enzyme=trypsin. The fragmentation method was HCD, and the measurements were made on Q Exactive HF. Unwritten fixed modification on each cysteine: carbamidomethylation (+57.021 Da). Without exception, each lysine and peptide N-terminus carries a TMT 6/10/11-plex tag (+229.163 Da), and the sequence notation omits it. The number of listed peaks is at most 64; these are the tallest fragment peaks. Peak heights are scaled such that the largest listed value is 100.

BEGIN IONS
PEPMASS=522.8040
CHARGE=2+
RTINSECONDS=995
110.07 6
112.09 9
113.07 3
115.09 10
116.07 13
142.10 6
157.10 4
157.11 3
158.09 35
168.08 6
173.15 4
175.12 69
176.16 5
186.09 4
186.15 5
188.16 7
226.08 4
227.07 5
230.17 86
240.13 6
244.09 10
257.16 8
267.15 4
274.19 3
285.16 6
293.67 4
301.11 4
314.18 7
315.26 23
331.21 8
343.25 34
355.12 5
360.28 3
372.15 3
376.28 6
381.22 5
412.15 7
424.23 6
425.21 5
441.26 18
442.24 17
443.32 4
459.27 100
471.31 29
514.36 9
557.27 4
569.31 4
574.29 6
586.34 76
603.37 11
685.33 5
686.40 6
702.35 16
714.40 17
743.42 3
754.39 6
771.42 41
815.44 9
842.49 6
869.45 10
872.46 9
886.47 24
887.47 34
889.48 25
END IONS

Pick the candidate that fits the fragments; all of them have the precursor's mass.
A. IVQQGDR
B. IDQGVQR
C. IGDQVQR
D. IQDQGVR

D fits best.

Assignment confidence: 0.99
Peak assignments: 112.09 imm. R-NH3, 157.10 internal GV, 157.11 y1-H2O+, 158.09 y1-NH3+, 175.12 y1+, 186.09 internal QG, 230.17 whole tag, 244.09 internal QD, 257.16 y2-NH3+, 274.19 y2+, 285.16 internal QGV, 301.11 internal DQG, 314.18 y3-NH3+, 315.26 a1+, 331.21 y3+, 343.25 b1+, 372.15 internal QDQ, 441.26 y4-H2O+, 442.24 y4-NH3+, 443.32 a2+, 459.27 y4+, 471.31 b2+, 557.27 y5-NH3+, 569.31 b3-NH3+, 574.29 y5+, 586.34 b3+, 685.33 y6-NH3+, 686.40 a4+, 702.35 y6+, 714.40 b4+, 743.42 a5+, 754.39 b5-NH3+, 771.42 b5+